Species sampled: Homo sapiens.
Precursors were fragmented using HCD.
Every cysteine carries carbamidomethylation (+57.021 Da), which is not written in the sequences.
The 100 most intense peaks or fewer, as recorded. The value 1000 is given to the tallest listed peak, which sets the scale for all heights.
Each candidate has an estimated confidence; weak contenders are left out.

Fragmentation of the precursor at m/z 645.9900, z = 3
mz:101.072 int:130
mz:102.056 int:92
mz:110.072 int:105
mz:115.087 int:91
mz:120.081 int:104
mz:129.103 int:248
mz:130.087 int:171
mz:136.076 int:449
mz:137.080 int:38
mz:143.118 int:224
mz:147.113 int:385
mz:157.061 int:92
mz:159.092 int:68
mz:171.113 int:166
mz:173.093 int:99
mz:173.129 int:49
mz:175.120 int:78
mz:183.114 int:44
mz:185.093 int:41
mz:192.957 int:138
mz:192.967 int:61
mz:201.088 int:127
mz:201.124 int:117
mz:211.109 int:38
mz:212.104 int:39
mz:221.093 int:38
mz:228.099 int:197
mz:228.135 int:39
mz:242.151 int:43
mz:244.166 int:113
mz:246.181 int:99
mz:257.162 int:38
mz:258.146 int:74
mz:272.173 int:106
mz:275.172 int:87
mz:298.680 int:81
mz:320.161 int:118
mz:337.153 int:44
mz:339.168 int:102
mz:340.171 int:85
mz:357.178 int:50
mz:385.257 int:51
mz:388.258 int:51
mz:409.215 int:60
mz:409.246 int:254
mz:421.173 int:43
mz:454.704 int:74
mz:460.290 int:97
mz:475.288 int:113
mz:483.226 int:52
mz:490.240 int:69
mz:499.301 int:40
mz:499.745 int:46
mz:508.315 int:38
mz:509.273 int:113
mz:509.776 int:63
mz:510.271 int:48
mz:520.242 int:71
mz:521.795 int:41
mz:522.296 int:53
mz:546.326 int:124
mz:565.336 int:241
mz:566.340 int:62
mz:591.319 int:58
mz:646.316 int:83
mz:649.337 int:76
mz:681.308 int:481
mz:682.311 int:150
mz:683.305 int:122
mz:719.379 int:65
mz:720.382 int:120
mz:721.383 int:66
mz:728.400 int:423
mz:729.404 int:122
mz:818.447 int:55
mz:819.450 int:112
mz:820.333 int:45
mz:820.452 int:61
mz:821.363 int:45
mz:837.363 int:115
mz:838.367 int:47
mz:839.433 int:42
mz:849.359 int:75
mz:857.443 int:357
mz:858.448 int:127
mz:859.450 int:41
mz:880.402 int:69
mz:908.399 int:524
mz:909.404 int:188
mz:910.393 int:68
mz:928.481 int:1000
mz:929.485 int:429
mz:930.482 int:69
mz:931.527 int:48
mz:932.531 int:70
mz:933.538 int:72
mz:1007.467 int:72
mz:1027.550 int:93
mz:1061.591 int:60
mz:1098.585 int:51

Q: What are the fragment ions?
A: 147.113 -> y1, 246.181 -> y2, 409.246 -> y3, 508.315 -> y4, 565.336 -> y5, 728.400 -> y6, 857.443 -> y7, 928.481 -> y8, 1027.550 -> y9, 1098.585 -> y10, 201.124 -> b2, 591.319 -> b5, 129.103 -> y1-H2O, 130.087 -> y1-NH3, 839.433 -> y7-H2O, 183.114 -> b2-H2O, 173.129 -> a2, 242.151 -> internal AVA, 320.161 -> internal YGV, 421.173 -> internal AEYG, 483.226 -> internal YGVY, 102.056 -> E immonium, 120.081 -> F immonium, 136.076 -> Y immonium, 137.080 -> Y immonium 13C, 566.340 -> y5 13C, 729.404 -> y6 13C, 858.448 -> y7 13C, 859.450 -> y7 13C2, 929.485 -> y8 13C, 930.482 -> y8 13C2

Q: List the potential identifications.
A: LSFDKSCAVAEYGVYVK
Certainty: 0.99